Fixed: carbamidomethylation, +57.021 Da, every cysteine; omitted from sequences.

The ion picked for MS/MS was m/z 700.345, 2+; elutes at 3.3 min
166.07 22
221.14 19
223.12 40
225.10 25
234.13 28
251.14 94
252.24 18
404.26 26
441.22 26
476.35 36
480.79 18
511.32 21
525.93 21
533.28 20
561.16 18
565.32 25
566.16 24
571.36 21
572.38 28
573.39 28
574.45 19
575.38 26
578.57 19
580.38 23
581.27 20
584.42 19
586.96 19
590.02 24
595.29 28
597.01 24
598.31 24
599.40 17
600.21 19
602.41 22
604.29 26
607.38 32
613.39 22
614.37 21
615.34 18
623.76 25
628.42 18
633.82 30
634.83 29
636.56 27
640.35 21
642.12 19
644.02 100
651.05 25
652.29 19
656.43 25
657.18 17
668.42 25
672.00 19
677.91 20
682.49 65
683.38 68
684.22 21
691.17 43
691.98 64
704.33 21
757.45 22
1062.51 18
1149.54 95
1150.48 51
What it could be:
- LHSDQDKGDGSLK: 0.99
PTMs: none | Elemental formula: C57H94N18O23 | Calculated monoisotopic mass: 1398.6739 Da | Share of listed intensity explained: 27% | Cleavages seen: 5 of 12 | Protein: Cadherin-10 (CDH10, Q9Y6N8) | Residues: 78-90 | Taxon: Homo sapiens
Fragment annotation:
| m/z | ion |
|---|---|
| 223.12 | a2 |
| 251.14 | b2 |
| 404.26 | y4 |
| 575.38 | y11++ |
| 644.02 | y12++ |
| 691.17 | precursor-H2O++ |
| 704.33 | y7 |
| 1062.51 | y10 |
| 1149.54 | y11 |
| 1150.48 | y11 M+1 |

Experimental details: This sample is of Homo sapiens origin. Sample details: material: cerebrospinal fluid. Protein digestion was performed with trypsin. Analysis was carried out on Orbitrap Fusion Lumos. Expect fragment mass errors of up to 0.5 m/z.